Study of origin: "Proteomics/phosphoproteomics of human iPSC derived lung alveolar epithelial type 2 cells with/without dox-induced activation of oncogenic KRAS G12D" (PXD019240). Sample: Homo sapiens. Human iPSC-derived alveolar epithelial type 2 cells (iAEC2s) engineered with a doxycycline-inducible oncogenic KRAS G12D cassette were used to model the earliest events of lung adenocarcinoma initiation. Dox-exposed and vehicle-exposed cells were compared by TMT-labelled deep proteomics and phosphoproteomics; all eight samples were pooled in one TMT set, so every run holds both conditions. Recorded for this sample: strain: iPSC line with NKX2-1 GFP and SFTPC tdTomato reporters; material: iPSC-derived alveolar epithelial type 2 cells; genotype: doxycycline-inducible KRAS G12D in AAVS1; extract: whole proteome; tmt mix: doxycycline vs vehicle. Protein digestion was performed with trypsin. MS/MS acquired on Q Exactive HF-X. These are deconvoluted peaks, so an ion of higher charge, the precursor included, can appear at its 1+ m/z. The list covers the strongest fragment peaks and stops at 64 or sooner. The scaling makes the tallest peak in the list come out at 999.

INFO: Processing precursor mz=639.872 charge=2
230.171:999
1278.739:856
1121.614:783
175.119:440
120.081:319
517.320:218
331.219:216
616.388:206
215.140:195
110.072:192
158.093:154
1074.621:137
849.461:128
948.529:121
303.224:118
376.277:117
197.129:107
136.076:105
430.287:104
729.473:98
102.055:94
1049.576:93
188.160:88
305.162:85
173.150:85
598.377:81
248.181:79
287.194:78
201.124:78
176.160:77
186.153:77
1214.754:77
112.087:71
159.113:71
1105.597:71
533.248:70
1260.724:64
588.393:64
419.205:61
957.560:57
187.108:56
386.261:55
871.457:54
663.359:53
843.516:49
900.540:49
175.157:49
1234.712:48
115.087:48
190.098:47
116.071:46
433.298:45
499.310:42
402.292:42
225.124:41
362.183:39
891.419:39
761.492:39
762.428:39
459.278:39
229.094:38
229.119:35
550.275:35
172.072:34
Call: [TMT6plex]-TVSVLNGGFR
Assignment confidence: 99%
Other candidates: none
Share of listed intensity explained: 59%; Bonds covered: 9 of 9; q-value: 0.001; Source protein: Thiosulfate sulfurtransferase (TST, Q16762); Residues: 123-132; Species: Homo sapiens; Order not fixed by the main ion series: none
Labelled peaks:
112.09 → imm(R-NH3)
120.08 → imm(F)
158.09 → y1-NH3
175.12 → y1
229.09 → int(NGG)
230.17 → tag ion
303.22 → a1
305.16 → y2-NH3
331.22 → b1
362.18 → y3-NH3
402.29 → a2
419.21 → y4-NH3
430.29 → b2
499.31 → b3-H2O
517.32 → b3
533.25 → y5-NH3
550.28 → y5
588.39 → a4
598.38 → b4-H2O
616.39 → b4
663.36 → y6
729.47 → b5
762.43 → y7
843.52 → b6
849.46 → y8
900.54 → b7
948.53 → y9
957.56 → b8
1278.74 → precursor